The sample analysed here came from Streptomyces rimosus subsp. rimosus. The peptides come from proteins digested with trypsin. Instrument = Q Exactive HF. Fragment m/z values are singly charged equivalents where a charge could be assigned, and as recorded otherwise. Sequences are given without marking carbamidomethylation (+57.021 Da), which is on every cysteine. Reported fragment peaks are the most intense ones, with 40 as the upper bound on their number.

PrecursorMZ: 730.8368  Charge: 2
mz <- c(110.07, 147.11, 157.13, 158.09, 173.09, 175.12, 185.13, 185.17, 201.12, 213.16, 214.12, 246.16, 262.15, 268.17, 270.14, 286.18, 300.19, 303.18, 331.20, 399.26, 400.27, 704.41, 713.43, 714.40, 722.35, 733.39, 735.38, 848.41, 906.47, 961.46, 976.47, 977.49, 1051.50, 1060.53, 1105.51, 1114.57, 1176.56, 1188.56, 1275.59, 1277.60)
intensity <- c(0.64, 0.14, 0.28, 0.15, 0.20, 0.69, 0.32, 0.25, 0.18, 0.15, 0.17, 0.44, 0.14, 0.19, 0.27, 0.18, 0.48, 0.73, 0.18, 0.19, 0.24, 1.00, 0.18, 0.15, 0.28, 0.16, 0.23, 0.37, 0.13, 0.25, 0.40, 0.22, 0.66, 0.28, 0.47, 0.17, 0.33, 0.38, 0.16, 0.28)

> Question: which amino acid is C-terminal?
Arginine, written R.

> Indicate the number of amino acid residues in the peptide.
Number of residues: 13.

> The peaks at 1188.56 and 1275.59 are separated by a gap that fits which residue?
The gap comes to 87.03. The residue that fits is serine (S), residue mass 87.03.

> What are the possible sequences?
  NASHGCVGLFDQR	firm, 99%

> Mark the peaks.
imm H 110.07, a2 158.09, y1 175.12, y2 303.18, y6 735.38, y8-H2O 976.47, y9 1051.50, y10 1188.56, y11 1275.59

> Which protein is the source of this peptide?
L,D-transpeptidase LppS (lppS3, A0ABY3YXU9), residues 323 to 335.

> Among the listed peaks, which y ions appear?
y1, y2, y6, y9, y10 and y11.

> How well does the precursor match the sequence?
By calculation the m/z is 730.8386, which means an error of -2.5 ppm.